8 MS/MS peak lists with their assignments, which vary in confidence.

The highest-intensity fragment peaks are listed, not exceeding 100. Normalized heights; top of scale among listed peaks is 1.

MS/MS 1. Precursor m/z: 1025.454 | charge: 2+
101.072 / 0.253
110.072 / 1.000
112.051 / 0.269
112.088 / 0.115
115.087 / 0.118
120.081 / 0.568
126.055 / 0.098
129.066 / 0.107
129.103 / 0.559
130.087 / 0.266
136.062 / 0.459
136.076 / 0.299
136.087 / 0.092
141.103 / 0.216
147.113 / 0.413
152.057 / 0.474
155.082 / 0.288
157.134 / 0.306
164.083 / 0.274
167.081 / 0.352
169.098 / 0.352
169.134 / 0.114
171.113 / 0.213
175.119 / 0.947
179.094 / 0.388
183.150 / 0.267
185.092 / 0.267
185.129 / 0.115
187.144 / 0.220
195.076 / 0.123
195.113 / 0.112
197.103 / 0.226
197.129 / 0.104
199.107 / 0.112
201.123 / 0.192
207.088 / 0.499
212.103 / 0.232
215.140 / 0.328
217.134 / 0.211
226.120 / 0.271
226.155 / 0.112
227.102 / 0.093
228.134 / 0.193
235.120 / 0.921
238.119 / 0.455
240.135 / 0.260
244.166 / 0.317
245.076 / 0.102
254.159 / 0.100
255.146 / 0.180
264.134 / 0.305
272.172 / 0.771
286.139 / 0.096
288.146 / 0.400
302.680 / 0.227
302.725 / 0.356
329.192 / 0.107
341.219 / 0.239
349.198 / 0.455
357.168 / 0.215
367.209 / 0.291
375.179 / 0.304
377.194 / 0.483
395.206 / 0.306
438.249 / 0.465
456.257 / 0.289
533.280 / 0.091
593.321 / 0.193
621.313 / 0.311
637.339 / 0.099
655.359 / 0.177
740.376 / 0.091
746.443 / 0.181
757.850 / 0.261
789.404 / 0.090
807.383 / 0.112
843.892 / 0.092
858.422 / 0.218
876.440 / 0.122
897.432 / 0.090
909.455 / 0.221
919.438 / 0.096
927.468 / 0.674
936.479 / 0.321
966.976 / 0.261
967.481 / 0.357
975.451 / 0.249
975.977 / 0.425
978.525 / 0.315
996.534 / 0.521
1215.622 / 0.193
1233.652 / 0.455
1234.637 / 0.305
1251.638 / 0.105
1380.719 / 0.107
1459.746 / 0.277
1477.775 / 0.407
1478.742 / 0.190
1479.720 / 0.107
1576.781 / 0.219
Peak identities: 101.072 -> Imm-Q | 110.072 -> Imm-H | 112.088 -> Imm-R-NH3 | 120.081 -> Imm-F | 171.113 -> b2 | 175.119 -> y1 | 240.135 -> b3-H3PO4 | 254.159 -> y2-H2O | 255.146 -> y2-NH3 | 272.172 -> y2 | 377.194 -> b4-H3PO4 | 438.249 -> y4-H2O | 456.257 -> y4 | 533.280 -> y10-H3PO4^2 | 621.313 -> b6-H3PO4 | 637.339 -> y6-H2O | 655.359 -> y6 | 789.404 -> b8-H3PO4 | 978.525 -> y9-H2O | 996.534 -> y9 | 1233.652 -> y12-H3PO4 | 1380.719 -> y13-H3PO4 | 1477.775 -> y14-H3PO4
Match: AVS[Phospho]HPFPAS[Phospho]PMIAQPSPR
Estimated probability: 0.85
Next best: AVS[Phospho]HPFPASPMIAQPS[Phospho]PR [0.10]
Localization is not certain.
Matched intensity: 30%
Cleavages seen: 6 of 17

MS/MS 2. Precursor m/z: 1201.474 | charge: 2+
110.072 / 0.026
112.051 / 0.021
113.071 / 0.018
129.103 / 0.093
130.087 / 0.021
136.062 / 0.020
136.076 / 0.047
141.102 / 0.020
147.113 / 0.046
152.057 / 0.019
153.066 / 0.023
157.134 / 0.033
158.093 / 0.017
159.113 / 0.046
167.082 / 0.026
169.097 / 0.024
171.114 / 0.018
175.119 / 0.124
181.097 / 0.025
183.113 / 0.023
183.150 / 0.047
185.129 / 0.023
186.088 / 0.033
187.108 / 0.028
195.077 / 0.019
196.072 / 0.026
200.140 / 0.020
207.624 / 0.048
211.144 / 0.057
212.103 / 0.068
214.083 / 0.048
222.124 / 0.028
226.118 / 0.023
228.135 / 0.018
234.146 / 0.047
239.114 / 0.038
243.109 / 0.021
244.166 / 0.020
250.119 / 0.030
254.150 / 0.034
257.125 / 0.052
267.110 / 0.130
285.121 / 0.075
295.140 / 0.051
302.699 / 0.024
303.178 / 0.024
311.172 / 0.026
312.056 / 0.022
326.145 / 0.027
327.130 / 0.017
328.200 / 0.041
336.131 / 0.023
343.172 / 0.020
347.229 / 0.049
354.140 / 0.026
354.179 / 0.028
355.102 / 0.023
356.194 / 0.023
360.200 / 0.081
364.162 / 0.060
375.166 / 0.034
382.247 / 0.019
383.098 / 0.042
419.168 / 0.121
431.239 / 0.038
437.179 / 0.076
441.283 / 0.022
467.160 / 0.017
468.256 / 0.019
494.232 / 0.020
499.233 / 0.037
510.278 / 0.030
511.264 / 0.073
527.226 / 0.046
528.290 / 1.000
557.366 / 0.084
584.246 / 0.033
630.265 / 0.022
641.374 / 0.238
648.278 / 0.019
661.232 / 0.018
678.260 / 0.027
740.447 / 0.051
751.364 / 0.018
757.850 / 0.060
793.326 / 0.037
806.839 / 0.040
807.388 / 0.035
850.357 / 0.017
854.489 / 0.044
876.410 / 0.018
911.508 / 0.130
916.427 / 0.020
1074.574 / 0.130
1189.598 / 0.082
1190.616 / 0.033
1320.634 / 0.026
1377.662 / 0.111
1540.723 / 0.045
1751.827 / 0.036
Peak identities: 136.076 -> Imm-Y | 141.102 -> int PA-CO | 158.093 -> y1-NH3 | 169.097 -> int PA | 175.119 -> y1 | 183.150 -> int LP-CO | 186.088 -> int GQ | 211.144 -> int LP | 212.103 -> int PN | 214.083 -> b3-H3PO4 | 226.118 -> int PAG | 257.125 -> int AGQ | 285.121 -> b4-H3PO4 | 303.178 -> y2 | 312.056 -> b3 | 343.172 -> y3-NH3 | 354.179 -> int PAGQ | 355.102 -> a4 | 360.200 -> y3 | 375.166 -> int PNY | 383.098 -> b4 | 431.239 -> y4 | 467.160 -> int YGMD | 511.264 -> y5-NH3 | 528.290 -> y5 | 641.374 -> y6 | 678.260 -> int PNYGMD | 740.447 -> y7 | 854.489 -> y8 | 876.410 -> y16^2 | 911.508 -> y9 | 1074.574 -> y10 | 1189.598 -> y11 | 1320.634 -> y12 | 1377.662 -> y13 | 1540.723 -> y14 | 1751.827 -> y16
Match: SS[Phospho]GAST[Phospho]PNYGMDYGNVLPAGQR
Estimated probability: 0.55
Next best: S[Phospho]SGAST[Phospho]PNYGMDYGNVLPAGQR [0.20]; SS[Phospho]GAS[Phospho]TPNYGMDYGNVLPAGQR [0.10]; S[Phospho]SGAS[Phospho]TPNYGMDYGNVLPAGQR [0.10]
Localization is not certain.

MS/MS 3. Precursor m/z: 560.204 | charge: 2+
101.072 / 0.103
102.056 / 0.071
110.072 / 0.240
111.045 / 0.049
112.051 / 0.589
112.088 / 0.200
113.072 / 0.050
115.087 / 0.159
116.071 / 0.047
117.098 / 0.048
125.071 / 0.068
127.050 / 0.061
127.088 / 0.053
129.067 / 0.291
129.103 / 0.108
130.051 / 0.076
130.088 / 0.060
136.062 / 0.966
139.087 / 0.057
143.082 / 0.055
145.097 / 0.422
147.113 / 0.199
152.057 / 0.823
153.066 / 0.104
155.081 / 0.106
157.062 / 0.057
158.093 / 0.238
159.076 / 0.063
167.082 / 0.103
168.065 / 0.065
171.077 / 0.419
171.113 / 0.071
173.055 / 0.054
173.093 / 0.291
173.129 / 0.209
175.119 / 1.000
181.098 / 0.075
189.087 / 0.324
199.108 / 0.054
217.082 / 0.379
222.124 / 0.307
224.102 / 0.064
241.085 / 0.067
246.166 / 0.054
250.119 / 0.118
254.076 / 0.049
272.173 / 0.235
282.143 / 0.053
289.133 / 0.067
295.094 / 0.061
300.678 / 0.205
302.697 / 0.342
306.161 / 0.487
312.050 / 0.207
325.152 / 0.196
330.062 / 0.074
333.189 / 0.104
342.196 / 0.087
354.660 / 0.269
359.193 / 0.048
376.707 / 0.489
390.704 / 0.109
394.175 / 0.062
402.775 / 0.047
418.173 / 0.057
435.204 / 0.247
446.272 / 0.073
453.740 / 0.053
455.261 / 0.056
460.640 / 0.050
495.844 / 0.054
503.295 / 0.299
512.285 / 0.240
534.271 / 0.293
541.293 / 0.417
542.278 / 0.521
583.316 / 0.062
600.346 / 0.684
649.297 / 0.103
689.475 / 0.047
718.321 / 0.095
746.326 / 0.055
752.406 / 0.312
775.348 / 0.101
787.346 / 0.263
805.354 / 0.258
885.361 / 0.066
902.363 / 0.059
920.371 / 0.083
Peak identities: 102.056 -> Imm-E | 112.088 -> Imm-R-NH3 | 158.093 -> y1-NH3 | 175.119 -> y1 | 189.087 -> a2 | 217.082 -> b2 | 289.133 -> y2-NH3 | 306.161 -> y2 | 325.152 -> y5^2 | 418.173 -> y3-NH3 | 435.204 -> y3 | 534.271 -> y4 | 649.297 -> y5 | 718.321 -> y6-H3PO4 | 805.354 -> y7-H3PO4 | 920.371 -> y8-H3PO4
Match: TDSS[Phospho]DVEMR
Estimated probability: 0.70
Next best: TDS[Phospho]SDVEMR [0.25]
Localization is not certain.

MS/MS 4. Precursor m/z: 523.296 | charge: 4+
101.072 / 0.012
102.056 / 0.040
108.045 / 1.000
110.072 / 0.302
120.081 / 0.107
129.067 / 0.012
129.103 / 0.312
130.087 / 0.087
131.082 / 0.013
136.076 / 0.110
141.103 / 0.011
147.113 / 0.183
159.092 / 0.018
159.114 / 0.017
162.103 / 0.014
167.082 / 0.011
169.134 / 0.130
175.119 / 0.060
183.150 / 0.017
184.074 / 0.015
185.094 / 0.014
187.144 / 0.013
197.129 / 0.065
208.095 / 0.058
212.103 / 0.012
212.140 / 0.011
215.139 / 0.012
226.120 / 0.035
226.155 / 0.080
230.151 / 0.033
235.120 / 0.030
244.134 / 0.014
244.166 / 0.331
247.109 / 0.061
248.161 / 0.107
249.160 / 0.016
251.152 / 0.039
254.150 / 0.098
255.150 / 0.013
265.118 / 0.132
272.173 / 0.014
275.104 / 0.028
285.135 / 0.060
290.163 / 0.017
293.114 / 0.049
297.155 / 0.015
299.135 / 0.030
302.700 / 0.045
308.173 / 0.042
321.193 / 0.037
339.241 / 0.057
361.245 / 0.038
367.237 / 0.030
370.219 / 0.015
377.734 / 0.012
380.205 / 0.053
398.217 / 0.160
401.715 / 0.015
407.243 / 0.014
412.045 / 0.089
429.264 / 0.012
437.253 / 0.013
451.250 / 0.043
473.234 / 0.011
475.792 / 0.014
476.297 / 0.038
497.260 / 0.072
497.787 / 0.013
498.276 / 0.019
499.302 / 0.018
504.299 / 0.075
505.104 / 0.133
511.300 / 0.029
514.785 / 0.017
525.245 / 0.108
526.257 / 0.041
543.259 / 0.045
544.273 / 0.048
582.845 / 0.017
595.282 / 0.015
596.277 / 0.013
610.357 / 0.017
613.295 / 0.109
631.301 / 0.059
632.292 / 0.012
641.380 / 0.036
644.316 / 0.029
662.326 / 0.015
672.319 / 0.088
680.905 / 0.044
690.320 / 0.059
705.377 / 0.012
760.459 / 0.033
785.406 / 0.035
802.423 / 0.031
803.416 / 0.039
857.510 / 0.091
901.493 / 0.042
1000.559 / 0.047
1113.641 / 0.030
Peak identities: 110.072 -> Imm-H | 129.103 -> y1-H2O | 130.087 -> y1-NH3 | 147.113 -> y1 | 226.120 -> b2-H2O | 230.151 -> y2-H2O | 244.134 -> b2 | 248.161 -> y2 | 254.150 -> int PVG | 297.155 -> b3-H2O | 299.135 -> int PSN | 308.173 -> int GIH | 361.245 -> y3 | 367.237 -> int PVGI | 407.243 -> int VGIH | 429.264 -> y8^2 | 473.234 -> b5 | 497.787 -> y9^2 | 526.257 -> b6-H2O | 544.273 -> b6 | 582.845 -> y11^2 | 610.357 -> int PSNVVI | 613.295 -> b7-H2O | 631.301 -> b7 | 680.905 -> y13^2 | 760.459 -> y7 | 857.510 -> y8
Match: DKATGASVPVGIHPSNVVITK
Estimated probability: 0.99
Matched intensity: 30%
Cleavages seen: 12 of 20

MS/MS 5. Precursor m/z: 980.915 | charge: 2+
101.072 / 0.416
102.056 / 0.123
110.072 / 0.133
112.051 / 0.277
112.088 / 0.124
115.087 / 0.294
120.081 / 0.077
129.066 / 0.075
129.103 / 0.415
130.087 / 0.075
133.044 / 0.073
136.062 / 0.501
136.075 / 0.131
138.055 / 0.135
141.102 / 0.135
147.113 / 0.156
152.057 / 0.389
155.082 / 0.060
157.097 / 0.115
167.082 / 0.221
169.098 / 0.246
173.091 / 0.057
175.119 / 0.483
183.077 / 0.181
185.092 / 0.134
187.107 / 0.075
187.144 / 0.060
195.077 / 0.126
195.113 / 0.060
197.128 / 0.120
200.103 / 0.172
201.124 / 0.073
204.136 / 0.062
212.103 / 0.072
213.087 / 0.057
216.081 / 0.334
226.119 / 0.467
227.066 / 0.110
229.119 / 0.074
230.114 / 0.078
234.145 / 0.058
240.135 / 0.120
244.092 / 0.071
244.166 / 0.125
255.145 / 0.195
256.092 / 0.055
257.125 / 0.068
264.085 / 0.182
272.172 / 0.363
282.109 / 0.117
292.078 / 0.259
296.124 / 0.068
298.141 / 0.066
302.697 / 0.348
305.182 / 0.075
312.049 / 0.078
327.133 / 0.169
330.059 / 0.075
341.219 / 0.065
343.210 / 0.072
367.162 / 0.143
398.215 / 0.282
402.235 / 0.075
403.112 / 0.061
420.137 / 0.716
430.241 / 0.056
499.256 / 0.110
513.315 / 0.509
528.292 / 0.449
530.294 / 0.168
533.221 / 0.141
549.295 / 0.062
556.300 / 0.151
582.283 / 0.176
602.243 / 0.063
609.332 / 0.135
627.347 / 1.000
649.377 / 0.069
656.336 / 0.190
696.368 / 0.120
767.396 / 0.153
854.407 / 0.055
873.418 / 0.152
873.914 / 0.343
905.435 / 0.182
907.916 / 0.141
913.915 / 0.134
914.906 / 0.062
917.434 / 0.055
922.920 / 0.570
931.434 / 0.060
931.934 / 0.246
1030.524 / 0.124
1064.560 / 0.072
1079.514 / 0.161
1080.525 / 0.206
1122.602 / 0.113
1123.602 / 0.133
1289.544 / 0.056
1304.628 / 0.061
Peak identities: 101.072 -> Imm-Q | 129.103 -> y1-H2O | 130.087 -> y1-NH3 | 133.044 -> a1 | 147.113 -> y1 | 187.107 -> y2-NH3 | 204.136 -> y2 | 264.085 -> a2 | 292.078 -> b2 | 305.182 -> y3 | 341.219 -> int QLV | 403.112 -> b3-NH3 | 420.137 -> b3 | 530.294 -> y5 | 533.221 -> b4 | 609.332 -> y6-H2O | 627.347 -> y6 | 696.368 -> y7-H3PO4 | 931.934 -> p-H3PO4^2
Match: C[Carbamidomethyl]MQLVS[Phospho]PSLAS[Phospho]PPQTGK
Estimated probability: 0.98
Matched intensity: 26%
Cleavages seen: 8 of 16

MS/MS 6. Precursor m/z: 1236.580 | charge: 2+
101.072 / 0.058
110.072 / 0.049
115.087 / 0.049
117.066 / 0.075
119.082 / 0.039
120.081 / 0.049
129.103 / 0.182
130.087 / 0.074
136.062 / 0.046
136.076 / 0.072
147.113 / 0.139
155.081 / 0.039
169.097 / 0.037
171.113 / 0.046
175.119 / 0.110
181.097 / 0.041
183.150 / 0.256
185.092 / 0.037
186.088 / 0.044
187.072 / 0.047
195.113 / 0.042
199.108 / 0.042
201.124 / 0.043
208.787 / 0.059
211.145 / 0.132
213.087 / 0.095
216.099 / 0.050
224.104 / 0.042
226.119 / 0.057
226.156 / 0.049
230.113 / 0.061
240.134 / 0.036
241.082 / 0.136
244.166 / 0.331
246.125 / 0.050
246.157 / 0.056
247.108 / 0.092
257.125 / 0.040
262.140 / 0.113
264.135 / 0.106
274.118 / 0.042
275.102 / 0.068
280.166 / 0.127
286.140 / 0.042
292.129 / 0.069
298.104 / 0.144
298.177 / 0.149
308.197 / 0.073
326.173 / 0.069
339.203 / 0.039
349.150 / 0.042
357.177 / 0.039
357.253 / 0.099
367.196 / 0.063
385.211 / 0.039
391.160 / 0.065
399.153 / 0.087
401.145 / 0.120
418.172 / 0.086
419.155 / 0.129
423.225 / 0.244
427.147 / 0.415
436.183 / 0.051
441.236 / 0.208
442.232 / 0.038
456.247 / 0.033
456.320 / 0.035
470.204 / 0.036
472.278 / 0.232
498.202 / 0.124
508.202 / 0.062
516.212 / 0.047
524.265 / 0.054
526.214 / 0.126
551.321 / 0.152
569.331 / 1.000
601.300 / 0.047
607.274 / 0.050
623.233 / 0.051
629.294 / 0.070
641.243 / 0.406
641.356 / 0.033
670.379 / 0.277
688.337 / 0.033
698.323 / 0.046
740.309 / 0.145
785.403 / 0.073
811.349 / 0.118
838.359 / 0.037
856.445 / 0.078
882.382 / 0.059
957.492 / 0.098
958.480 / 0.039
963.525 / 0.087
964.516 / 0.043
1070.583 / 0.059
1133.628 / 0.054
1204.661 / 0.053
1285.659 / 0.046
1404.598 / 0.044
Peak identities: 101.072 -> a1 | 129.103 -> y1-H2O | 130.087 -> y1-NH3 | 136.076 -> Imm-Y | 147.113 -> y1 | 262.140 -> y2 | 264.135 -> a2 | 274.118 -> b2-H2O | 275.102 -> b2-NH3 | 280.166 -> int SPL-H2O | 292.129 -> b2 | 298.177 -> int SPL | 308.197 -> int PPL | 326.173 -> int PLD | 349.150 -> b3 | 385.211 -> int SPLS | 418.172 -> b4-H2O | 419.155 -> b4-NH3 | 423.225 -> int PPLD | 436.183 -> b4 | 472.278 -> y4 | 516.212 -> b5-NH3 | 551.321 -> y5-H2O | 569.331 -> y5 | 629.294 -> b6-NH3 | 670.379 -> y6 | 785.403 -> y7 | 856.445 -> y8 | 957.492 -> y9 | 1070.583 -> y10 | 1285.659 -> y12
Match: QYGSPLSSSS[Phospho]LSQLTADTPPLDK
Estimated probability: 0.30
Next best: QYGSPLSSS[Phospho]SLSQLTADTPPLDK [0.30]; QYGSPLSS[Phospho]SSLSQLTADTPPLDK [0.20]; QYGSPLS[Phospho]SSSLSQLTADTPPLDK [0.15]
Localization is not certain.

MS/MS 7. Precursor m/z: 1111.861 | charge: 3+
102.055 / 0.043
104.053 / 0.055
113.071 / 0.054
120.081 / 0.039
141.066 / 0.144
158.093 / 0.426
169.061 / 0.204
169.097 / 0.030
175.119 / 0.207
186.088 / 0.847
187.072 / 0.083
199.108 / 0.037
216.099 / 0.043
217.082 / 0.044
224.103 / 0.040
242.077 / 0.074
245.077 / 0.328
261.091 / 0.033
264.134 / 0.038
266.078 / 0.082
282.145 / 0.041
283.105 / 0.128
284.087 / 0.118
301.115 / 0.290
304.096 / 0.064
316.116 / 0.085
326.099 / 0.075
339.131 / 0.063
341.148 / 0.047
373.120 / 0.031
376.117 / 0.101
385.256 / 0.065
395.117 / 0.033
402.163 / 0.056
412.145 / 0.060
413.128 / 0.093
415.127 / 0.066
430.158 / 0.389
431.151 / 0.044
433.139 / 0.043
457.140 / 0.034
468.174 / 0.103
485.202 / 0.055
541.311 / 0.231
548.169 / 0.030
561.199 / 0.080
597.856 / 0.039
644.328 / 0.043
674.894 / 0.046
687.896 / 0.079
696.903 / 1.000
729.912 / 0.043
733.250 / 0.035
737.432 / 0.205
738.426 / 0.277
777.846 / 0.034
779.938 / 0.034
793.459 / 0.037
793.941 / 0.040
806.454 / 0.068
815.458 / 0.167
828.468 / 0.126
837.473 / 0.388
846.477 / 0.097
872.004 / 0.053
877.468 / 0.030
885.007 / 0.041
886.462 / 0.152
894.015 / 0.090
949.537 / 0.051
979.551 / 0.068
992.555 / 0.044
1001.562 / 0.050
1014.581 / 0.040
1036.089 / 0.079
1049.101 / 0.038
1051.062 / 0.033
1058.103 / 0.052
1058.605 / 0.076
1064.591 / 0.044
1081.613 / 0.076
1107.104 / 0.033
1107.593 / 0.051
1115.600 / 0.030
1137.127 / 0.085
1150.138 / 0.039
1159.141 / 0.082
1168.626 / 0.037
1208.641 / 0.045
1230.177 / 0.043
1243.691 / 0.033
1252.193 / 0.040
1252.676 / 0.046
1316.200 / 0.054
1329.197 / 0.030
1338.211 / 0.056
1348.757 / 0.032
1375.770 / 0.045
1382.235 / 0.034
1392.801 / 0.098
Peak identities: 102.055 -> Imm-E | 104.053 -> Imm-M | 158.093 -> a2 | 169.061 -> b2-NH3 | 175.119 -> y1 | 186.088 -> b2 | 187.072 -> int AD | 199.108 -> int PT | 216.099 -> int SQ | 217.082 -> int DE-CO | 245.077 -> int DE | 261.091 -> int EM | 283.105 -> b3-H2O | 284.087 -> b3-NH3 | 301.115 -> b3 | 304.096 -> int MGD | 316.116 -> int ADE | 376.117 -> int DEM | 385.256 -> y3 | 402.163 -> a4 | 412.145 -> b4-H2O | 413.128 -> b4-NH3 | 430.158 -> b4 | 433.139 -> int DEMG | 541.311 -> y10^2 | 561.199 -> b5 | 597.856 -> y11^2 | 687.896 -> y13-H2O^2 | 696.903 -> y13^2 | 733.250 -> b7 | 737.432 -> y7 | 738.426 -> y14-H3PO4^2 | 837.473 -> y16-H3PO4^2 | 886.462 -> y16^2 | 894.015 -> y17-H3PO4^2 | 1001.562 -> y19-H3PO4^2 | 1058.103 -> y20-H3PO4^2 | 1058.605 -> y20-H3PO4^2 M+1 | 1064.591 -> y10-NH3 | 1081.613 -> y10 | 1159.141 -> y22-H3PO4^2 | 1252.193 -> y24-H3PO4^2 | 1338.211 -> y26-H3PO4^2 | 1375.770 -> y13-NH3 | 1392.801 -> y13
Match: NADEMGDSVSDLSQLPTT[Phospho]PTISTRPGPTPLR
Estimated probability: 0.95
Matched intensity: 71%
Cleavages seen: 12 of 30

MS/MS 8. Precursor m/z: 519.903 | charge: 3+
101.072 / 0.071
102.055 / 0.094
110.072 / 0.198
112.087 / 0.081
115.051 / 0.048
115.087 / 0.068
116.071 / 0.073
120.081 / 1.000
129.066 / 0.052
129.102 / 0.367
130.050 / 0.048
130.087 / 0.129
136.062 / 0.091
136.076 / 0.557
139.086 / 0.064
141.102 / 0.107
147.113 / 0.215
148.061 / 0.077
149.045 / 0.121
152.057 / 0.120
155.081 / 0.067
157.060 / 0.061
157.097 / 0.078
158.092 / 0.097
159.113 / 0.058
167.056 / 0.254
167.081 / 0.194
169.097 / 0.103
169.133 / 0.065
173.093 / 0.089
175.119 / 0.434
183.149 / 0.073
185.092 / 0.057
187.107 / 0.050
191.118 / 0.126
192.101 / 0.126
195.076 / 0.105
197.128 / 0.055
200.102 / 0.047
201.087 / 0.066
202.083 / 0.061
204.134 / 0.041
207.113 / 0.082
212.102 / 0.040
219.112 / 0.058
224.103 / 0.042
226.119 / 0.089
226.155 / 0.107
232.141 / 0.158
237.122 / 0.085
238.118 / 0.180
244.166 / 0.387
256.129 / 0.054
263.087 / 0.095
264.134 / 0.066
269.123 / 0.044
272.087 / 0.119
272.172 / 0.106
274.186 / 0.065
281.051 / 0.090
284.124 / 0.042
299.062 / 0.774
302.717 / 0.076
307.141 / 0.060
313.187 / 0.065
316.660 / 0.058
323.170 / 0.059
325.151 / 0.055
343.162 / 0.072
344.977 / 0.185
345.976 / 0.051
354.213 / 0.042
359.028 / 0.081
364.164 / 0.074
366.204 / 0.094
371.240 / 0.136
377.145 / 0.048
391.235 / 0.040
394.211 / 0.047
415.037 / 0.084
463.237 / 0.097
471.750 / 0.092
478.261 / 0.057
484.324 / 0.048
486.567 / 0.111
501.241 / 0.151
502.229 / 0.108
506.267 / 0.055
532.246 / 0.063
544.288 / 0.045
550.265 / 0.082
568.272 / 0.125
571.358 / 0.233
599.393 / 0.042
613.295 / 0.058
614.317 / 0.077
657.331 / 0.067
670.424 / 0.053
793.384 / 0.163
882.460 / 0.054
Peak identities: 120.081 -> Imm-F | 129.102 -> a2 | 130.087 -> y1-NH3 | 139.086 -> b2-H2O | 147.113 -> y1 | 157.097 -> b2 | 202.083 -> int GGS | 226.119 -> b3-H3PO4 | 226.155 -> y2-H2O | 238.118 -> int PAS-H2O | 244.166 -> y2 | 256.129 -> int PAS | 323.170 -> b4-H3PO4 | 343.162 -> int PASS | 391.235 -> y3 | 394.211 -> b5-H3PO4 | 478.261 -> y4 | 568.272 -> b7-H3PO4 | 793.384 -> y8
Match: GVS[Phospho]PASSVGGSNSFPK
Estimated probability: 0.75
Next best: GVSPASS[Phospho]VGGSNSFPK [0.15]; GVSPAS[Phospho]SVGGSNSFPK [0.10]
Localization is not certain.

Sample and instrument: The biological material was derived from Neurospora crassa. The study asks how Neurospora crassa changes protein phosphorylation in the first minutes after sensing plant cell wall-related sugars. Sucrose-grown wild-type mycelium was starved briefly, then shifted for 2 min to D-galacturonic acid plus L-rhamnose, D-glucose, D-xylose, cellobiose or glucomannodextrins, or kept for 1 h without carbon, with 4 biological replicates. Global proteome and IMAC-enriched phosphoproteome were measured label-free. Digestion: trypsin. Instrument = Q Exactive.